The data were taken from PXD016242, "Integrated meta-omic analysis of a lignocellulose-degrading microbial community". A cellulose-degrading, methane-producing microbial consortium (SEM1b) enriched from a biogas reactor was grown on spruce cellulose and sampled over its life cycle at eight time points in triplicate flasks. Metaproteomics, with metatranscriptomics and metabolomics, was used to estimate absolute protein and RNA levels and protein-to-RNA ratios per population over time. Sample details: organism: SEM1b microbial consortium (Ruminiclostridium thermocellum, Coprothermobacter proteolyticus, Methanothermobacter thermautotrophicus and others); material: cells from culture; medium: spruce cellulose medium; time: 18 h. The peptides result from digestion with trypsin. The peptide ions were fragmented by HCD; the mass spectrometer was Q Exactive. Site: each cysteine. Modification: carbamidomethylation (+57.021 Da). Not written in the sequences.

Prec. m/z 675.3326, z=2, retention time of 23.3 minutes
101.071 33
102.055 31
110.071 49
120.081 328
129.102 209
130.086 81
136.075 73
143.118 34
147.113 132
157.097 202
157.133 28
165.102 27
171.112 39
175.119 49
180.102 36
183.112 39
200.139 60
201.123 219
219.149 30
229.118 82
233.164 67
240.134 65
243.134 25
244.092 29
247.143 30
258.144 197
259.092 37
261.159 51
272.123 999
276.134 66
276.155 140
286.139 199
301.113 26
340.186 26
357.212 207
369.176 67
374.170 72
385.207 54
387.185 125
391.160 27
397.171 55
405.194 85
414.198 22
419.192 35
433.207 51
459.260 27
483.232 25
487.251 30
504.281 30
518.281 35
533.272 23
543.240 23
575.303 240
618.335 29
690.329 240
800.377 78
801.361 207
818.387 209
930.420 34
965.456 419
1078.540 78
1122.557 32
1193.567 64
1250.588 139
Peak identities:
- 147.113: y1
- 276.155: y2
- 405.194: y3
- 518.281: y4
- 575.303: y5
- 690.329: y6
- 818.387: y7
- 965.456: y8
- 483.232: y8 2+
- 1078.540: y9
- 1193.567: y10
- 1250.588: y11
- 157.097: b2
- 272.123: b3
- 385.207: b4
- 130.086: y1-NH3
- 258.144: y2-H2O
- 387.185: y3-H2O
- 800.377: y7-H2O
- 801.361: y7-NH3
- 129.102: a2
- 357.212: a4
- 143.118: internal-GL-CO
- 171.112: internal-GL
- 201.123: internal-DL-CO
- 229.118: internal-DL
- 233.164: internal-LF-CO
- 243.134: internal-LE
- 244.092: internal-QD
- 259.092: internal-EE
- 261.159: internal-LF
- 276.134: internal-FQ
- 286.139: internal-GDL
- 301.113: internal-QDG
- 391.160: internal-FQD
- 414.198: internal-QDGL
- 433.207: internal-GDLF
- 101.071: imm Q
- 102.055: imm E
- 120.081: imm F
Match: VGDLFQDGLEEK, probability 99%
Chemical formula: C59H92N14O22 | Mass error: -0.3 ppm | Cleavages seen: 11 of 11 | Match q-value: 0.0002 | Protein: Adenylosuccinate synthetase (purA, B5Y8A7) | Location: 143-154 | Neutral mass: 1348.651 Da